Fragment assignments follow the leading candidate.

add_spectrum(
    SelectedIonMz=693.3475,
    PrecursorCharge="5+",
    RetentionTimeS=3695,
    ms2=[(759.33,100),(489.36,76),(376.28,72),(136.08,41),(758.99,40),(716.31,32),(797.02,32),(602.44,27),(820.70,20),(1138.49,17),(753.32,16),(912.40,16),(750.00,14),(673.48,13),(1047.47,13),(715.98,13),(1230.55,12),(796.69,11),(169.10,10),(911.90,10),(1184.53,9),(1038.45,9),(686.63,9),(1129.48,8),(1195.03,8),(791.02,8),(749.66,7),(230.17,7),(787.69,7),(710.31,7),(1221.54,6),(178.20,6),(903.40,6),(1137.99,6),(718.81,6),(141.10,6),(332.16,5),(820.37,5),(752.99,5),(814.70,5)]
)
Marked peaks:
- imm Y, 136.08
- internal-AP-CO, 141.10
- internal-AP, 169.10
- tag ion, 230.17
- internal-PAY, 332.16
- y1, 376.28
- y2, 489.36
- y3, 602.44
- y4, 673.48
- b18+++, 715.98
- b11++, 718.81
- b19+++, 758.99
- b19+++ isotope, 759.33
- b20+++, 796.69
- b21+++, 820.37
- b15-NH3++, 903.40
- b15++, 911.90
- b15++ isotope, 912.40
- b8, 1047.47
- b19-NH3++, 1129.48
- b19++, 1137.99
- b9, 1184.53
- b21-NH3++, 1221.54
Candidates:
- QFRDEELEHHDTGLDHDAELAPAYALLK[TMT6plex] (confidence 0.90)
Mods: a TMT 6/10/11-plex tag on K28
Formula: C150[13C]4H233N40[15N]O50
Error: -1.3 ppm
Intensity explained: 70%
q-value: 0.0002
Measured neutral mass: 3461.701 Da

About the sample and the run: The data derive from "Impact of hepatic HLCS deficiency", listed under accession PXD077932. The sample was taken from Mus musculus. Sample conditions: run type: fraction series; material: liver; genotype: Hlcs floxed; time: 24 h fasted; tmt mix: eGFP-injected control and iCre-injected Hlcs liver knockout; fraction: 18. Enzyme: trypsin. Measured on Orbitrap Fusion Lumos (HCD).